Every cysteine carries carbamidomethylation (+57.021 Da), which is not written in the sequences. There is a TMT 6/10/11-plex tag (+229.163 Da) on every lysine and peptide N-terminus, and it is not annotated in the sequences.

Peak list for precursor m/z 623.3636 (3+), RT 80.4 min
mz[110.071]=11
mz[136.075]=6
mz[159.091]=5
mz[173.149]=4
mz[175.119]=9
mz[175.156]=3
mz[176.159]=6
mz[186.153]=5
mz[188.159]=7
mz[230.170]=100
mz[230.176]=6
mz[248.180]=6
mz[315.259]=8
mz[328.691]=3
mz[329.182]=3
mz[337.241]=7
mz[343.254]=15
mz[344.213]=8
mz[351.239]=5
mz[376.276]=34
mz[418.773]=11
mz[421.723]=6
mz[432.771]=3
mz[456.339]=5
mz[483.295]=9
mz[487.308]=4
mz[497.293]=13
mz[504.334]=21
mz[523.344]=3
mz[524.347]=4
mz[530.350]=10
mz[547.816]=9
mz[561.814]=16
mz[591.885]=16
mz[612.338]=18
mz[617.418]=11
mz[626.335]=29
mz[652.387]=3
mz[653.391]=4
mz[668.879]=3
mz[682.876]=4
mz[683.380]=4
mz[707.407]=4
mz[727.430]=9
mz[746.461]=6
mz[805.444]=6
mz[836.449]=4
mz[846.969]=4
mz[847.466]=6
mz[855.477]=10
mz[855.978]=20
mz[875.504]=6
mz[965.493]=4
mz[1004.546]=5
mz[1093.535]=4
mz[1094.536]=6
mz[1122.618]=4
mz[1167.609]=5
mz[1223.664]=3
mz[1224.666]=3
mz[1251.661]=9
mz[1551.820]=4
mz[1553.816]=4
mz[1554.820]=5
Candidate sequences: {"NKYEEEIQK": "99%"}
Mods: only the fixed ones; Molecular formula: C75[13C]12H141N16[15N]3O25; Precursor error: +1.6 ppm; Share of listed intensity explained: 51%; Backbone bonds with an ion: 8 of 8; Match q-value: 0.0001
Fragment annotation: {"136.075": "Imm-Y", "230.170": "whole tag", "344.213": "b1", "351.239": "b2(2+)", "376.276": "y1", "432.771": "b3(2+)", "487.308": "y2-NH3", "497.293": "b4(2+)", "504.334": "y2", "561.814": "b5(2+)", "617.418": "y3", "626.335": "b6(2+)", "682.876": "b7(2+)", "683.380": "b7(2+) M+1", "746.461": "y4", "875.504": "y5", "1004.546": "y6", "1122.618": "b5", "1167.609": "y7", "1223.664": "a6", "1224.666": "a6 M+1", "1251.661": "b6"}

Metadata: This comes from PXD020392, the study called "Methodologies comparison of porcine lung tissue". In terms of species, the sample is from Sus scrofa domesticus. Lung proteins extracted by boiling in SDS/NP-40 lysis buffer, BCA and in-gel quantitation, TMT 11-plex labelling, peptide fractionation, Orbitrap LC-MS with MS2, SPS-MS3 or RTS-MS3 acquisition. Conditions of this sample: material: lung tissue; tmt mix: control and hydrogen sulfide inhalation lung samples; fraction: fraction 4. For digestion, trypsin was used. Acquired on Orbitrap Fusion Lumos with HCD.